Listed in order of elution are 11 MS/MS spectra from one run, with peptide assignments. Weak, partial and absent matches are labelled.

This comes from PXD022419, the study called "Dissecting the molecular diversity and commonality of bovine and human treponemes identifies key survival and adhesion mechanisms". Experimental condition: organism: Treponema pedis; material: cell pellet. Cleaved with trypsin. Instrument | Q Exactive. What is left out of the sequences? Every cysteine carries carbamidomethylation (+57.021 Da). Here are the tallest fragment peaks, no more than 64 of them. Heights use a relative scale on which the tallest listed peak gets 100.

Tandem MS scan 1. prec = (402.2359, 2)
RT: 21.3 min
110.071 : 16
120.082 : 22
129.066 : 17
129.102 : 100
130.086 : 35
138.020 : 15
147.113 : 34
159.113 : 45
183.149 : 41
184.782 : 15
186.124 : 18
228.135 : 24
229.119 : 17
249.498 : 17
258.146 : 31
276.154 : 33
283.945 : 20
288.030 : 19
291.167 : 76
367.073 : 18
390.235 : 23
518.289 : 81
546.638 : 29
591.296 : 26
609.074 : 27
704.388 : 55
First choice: no peptide assigned

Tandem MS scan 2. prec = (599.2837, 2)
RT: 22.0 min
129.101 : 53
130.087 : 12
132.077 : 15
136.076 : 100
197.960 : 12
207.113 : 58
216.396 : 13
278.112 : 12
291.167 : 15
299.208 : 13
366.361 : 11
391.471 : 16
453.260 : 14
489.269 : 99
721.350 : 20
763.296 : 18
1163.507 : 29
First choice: AYNQTMPTSGK - moderate, 80%
Annotation: 291.17 (y3); 489.27 (y5); 721.35 (y7); 129.10 (y1-18); 130.09 (y1-17); 207.11 (a2); 278.11 (internal-YN); 136.08 (Imm-Y)

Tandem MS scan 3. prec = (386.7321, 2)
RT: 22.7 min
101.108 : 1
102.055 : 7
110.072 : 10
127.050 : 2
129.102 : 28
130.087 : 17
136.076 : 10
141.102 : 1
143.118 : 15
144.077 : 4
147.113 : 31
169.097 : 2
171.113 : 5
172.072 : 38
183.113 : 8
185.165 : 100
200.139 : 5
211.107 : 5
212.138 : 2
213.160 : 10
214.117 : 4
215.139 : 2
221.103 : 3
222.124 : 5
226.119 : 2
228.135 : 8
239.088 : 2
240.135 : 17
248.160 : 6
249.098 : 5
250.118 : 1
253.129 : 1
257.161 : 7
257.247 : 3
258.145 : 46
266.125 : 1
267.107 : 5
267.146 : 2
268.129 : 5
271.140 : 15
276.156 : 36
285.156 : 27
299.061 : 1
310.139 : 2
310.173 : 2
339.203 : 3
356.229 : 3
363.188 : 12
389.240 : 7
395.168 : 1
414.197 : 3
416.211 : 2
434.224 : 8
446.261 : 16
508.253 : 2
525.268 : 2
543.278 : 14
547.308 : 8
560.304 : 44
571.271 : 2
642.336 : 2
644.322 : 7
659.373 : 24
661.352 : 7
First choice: LVNGIEK - very high, 98%
Annotation: 147.11 (y1); 276.16 (y2); 389.24 (y3); 446.26 (y4); 560.30 (y5); 659.37 (y6); 213.16 (b2); 129.10 (y1-18); 130.09 (y1-17); 258.15 (y2-18); 543.28 (y5-17); 310.17 (b3-17); 185.17 (a2); 143.12 (internal-GI-28); 144.08 (internal-NG-28); 171.11 (internal-GI); 172.07 (internal-NG); 214.12 (internal-VN); 271.14 (internal-VNG); 285.16 (internal-NGI); 414.20 (internal-NGIE); 101.11 (Imm-K); 102.06 (Imm-E)

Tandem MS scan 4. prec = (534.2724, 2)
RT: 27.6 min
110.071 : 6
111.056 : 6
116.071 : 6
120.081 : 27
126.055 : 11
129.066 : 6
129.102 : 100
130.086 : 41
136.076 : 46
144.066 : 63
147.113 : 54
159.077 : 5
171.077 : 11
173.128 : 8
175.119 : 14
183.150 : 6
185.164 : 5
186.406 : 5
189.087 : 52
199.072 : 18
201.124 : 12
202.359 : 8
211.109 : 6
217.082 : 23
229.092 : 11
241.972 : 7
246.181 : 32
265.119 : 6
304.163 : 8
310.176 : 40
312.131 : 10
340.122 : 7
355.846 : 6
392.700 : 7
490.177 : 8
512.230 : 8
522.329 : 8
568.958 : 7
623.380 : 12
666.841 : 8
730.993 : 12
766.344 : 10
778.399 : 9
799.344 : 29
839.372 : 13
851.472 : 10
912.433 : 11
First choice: DTNNTYIVK - high, 85%
Annotation: 147.11 (y1); 246.18 (y2); 522.33 (y4); 623.38 (y5); 851.47 (y7); 217.08 (b2); 129.10 (y1-18); 130.09 (y1-17); 199.07 (b2-18); 189.09 (a2); 136.08 (Imm-Y)

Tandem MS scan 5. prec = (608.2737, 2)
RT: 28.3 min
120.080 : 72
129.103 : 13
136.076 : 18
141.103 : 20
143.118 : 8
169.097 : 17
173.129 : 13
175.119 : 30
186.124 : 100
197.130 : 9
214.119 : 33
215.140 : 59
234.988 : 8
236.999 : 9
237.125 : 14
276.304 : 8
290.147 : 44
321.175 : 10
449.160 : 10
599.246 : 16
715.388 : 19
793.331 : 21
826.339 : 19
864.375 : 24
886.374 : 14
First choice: no reliable match

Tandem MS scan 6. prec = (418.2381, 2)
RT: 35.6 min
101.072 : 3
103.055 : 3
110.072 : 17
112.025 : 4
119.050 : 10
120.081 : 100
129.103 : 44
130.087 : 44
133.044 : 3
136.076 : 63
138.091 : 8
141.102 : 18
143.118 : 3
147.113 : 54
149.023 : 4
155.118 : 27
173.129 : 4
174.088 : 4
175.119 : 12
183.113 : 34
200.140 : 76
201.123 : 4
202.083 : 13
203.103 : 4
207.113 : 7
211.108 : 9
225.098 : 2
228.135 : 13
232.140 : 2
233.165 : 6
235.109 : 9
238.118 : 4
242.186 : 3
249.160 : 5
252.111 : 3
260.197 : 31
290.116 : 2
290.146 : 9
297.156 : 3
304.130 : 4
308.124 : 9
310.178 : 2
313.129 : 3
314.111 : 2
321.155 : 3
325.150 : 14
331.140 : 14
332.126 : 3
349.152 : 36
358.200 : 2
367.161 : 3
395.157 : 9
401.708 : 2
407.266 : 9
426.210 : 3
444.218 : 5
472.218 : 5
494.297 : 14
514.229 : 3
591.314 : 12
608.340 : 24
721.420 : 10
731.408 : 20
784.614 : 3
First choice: NLNSFIK - very high, 98%
Annotation: 147.11 (y1); 260.20 (y2); 407.27 (y3); 494.30 (y4); 608.34 (y5); 721.42 (y6); 228.14 (b2); 129.10 (y1-18); 130.09 (y1-17); 242.19 (y2-18); 591.31 (y5-17); 211.11 (b2-17); 325.15 (b3-17); 200.14 (a2); 174.09 (internal-NS-28); 202.08 (internal-NS); 207.11 (internal-SF-28); 235.11 (internal-SF); 331.14 (internal-NSF-18); 349.15 (internal-NSF); 120.08 (Imm-F)

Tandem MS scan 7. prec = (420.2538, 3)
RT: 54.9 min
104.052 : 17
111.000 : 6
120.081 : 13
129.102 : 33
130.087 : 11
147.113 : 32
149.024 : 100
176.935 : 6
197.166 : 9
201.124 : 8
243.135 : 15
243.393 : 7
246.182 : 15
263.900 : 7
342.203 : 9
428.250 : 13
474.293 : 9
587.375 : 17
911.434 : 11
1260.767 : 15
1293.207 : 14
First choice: KIADMLIEVVK - very high, 98%
Annotation: 147.11 (y1); 246.18 (y2); 474.29 (y4); 587.38 (y5); 428.25 (b4); 129.10 (y1-18); 130.09 (y1-17); 342.20 (internal-IEV); 104.05 (Imm-M)

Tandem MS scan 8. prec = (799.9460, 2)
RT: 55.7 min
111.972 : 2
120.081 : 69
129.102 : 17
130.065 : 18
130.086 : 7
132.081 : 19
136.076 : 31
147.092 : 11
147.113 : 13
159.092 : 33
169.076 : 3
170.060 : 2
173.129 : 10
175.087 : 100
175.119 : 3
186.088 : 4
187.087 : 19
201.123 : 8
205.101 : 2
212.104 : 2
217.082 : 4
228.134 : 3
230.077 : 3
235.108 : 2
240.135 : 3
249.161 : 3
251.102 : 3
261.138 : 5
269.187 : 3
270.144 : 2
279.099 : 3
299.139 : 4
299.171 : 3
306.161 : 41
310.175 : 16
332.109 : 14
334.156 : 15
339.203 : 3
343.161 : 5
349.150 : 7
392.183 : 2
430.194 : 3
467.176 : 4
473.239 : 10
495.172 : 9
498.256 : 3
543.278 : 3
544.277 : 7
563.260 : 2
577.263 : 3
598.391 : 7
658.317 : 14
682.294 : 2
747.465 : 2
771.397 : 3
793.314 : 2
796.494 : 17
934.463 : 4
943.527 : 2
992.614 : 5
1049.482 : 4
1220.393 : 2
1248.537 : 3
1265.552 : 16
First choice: no peptide assigned

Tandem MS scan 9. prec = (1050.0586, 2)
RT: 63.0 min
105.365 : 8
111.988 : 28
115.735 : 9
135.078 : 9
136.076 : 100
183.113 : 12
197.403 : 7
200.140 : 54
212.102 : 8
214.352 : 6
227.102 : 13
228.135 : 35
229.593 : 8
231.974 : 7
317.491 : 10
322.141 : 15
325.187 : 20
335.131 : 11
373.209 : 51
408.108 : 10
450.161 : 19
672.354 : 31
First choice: NIYGNDISPNIIIGELPEK - low, 60%
Annotation: 373.21 (y3); 672.35 (y6); 228.14 (b2); 200.14 (a2); 212.10 (internal-PN); 227.10 (internal-PE); 325.19 (internal-PNI); 450.16 (internal-YGND); 136.08 (Imm-Y)

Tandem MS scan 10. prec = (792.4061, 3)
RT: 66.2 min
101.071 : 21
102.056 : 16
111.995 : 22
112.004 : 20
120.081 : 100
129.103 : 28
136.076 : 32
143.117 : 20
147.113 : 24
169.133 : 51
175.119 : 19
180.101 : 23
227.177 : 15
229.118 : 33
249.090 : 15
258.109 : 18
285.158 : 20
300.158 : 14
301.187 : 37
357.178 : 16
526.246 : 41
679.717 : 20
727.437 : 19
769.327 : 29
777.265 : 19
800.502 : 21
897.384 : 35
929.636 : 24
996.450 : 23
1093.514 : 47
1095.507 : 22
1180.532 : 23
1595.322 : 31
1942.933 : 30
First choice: LDAVNLLLTNGASPVQQDMYGR - high, 90%
Annotation: 175.12 (y1); 526.25 (y4); 769.33 (y6); 897.38 (y7); 996.45 (y8); 1093.51 (y9); 1180.53 (y10); 229.12 (b2); 300.16 (b3); 285.16 (internal-AVN); 101.07 (Imm-Q); 136.08 (Imm-Y)

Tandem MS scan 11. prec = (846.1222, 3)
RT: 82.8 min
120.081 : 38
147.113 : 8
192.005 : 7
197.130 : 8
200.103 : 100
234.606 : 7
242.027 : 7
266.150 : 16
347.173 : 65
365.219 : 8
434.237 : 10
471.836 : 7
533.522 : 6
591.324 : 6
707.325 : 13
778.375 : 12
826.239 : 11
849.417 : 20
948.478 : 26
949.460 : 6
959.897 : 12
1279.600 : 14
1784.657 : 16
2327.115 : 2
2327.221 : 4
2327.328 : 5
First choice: unknown